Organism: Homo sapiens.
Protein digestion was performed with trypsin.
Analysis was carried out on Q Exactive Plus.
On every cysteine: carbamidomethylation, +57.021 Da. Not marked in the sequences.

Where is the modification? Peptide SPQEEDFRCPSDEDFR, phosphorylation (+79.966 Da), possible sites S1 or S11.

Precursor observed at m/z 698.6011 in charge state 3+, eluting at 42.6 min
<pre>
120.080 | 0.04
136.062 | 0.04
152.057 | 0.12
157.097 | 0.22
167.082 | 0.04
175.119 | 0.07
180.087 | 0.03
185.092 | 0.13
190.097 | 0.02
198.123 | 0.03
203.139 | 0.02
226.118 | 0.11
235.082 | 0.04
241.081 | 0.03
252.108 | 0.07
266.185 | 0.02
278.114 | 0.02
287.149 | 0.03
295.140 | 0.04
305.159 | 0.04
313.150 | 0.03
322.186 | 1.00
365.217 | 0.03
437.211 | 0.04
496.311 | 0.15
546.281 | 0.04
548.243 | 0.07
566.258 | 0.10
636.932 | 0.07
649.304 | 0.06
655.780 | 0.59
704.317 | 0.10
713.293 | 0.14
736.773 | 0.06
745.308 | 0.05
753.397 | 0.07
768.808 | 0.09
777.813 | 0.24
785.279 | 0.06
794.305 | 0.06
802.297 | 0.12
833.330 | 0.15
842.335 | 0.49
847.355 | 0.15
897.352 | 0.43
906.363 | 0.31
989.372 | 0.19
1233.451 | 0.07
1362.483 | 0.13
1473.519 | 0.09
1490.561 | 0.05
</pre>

The site that agrees with b2 at 185.092, b3 at 313.150 and b7 at 833.330 is S11 and not S1. The answer is S11, corresponding to SPQEEDFRCPS(ph)DEDFR.

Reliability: confident
Annotation:
322.186 → y2
655.780 → y10-98^2+
842.335 → y13-98^2+
906.363 → y14-98^2+
777.813 → y12-98^2+
157.097 → a2
833.330 → b7
847.355 → y7-98
713.293 → y11-98^2+
185.092 → b2
226.118 → internal PQ
566.258 → y4
548.243 → y4-18
175.119 → y1
295.140 → b3-18
120.080 → immonium F
305.159 → y2-17
167.082 → b2-18
437.211 → y3
313.150 → b3
198.123 → internal PQ-28